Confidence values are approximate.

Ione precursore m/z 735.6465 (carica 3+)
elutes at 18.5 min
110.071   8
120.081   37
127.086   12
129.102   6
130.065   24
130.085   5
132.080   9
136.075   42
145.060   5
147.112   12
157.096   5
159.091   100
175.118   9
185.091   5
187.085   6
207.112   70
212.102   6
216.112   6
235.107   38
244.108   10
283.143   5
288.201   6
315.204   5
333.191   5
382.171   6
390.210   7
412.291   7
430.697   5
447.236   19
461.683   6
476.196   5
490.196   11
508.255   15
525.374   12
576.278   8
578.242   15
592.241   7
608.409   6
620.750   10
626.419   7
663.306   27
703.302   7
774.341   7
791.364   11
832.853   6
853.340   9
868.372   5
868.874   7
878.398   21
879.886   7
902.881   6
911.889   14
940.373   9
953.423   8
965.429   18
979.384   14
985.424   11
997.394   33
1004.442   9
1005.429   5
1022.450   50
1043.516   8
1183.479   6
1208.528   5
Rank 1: SPADHGSSGGSGWGSSQSEGGWK
Confidence in the match: secure
Calculated mass: 2203.9155 Da | Precursor mass error: +1.0 ppm | Matched intensity: 51% | Bonds covered: 14 of 22 | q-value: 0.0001 | Precursor neutral mass: 2203.918 Da | Residues whose order the peaks leave open: S1-P2, A3-G10
Peak annotations: {"147.112": "y1+", "333.191": "y2+", "390.210": "y3+", "447.236": "y4+", "576.278": "y5+", "663.306": "y6+", "791.364": "y7+", "878.398": "y8+", "965.429": "y9+", "1022.450": "y10+", "1208.528": "y11+", "185.091": "b2+", "853.340": "b10+", "940.373": "b11+", "997.394": "b12+", "1183.479": "b13+", "592.241": "b13++", "620.750": "b14++", "129.102": "y1-H2O+", "130.085": "y1-NH3+", "774.341": "y7-NH3+", "430.697": "y8-H2O++", "1004.442": "y10-H2O+", "1005.429": "y10-NH3+", "461.683": "b11-H2O++", "979.384": "b12-H2O+", "157.096": "a2+", "145.060": "int GS", "216.112": "int GW-CO", "244.108": "int GW", "110.071": "immonium H", "159.091": "immonium W"}

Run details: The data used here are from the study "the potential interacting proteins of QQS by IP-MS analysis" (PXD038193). Source organism: Arabidopsis thaliana. The sample: material: anthers; time: flower stage 12-15; genotype: QQS overexpression (35S:QQS-GFP); extract: anti-GFP immunoprecipitation. Protein digestion was performed with trypsin. Instrument: LTQ (fragmentation by HCD).